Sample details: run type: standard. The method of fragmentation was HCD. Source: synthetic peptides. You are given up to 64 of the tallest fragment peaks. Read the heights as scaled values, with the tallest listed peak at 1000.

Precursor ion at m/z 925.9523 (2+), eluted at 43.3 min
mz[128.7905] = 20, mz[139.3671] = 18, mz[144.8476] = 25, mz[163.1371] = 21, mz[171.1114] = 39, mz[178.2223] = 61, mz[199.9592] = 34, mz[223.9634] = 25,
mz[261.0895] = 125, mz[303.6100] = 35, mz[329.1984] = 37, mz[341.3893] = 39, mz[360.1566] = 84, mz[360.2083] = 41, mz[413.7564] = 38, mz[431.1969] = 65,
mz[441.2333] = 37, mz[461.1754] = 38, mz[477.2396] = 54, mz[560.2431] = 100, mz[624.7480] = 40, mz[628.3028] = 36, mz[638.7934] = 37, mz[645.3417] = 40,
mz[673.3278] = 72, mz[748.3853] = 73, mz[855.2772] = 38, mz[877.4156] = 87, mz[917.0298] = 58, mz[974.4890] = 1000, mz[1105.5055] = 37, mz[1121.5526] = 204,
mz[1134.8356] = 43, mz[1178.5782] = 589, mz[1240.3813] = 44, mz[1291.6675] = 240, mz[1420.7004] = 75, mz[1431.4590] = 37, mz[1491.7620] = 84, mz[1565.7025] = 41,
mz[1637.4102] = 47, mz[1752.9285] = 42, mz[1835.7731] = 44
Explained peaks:
y4	477.2396
y7	748.3853
y9	974.4890
y10	1121.5526
y11	1178.5782
y12	1291.6675
y13	1420.7004
y14	1491.7620
b2	261.0895
b3	360.1566
b4	431.1969
b5	560.2431
b6	673.3278
b8	877.4156
internal VA	171.1114
Match: MEVAELGFPETAVSQSR, 0.99
Modifications: none
Formula: C79H127N21O28S
Error: +1.1 ppm
Intensity explained: 73%
Bond coverage: 9 of 16
Observed mass: 1849.890 Da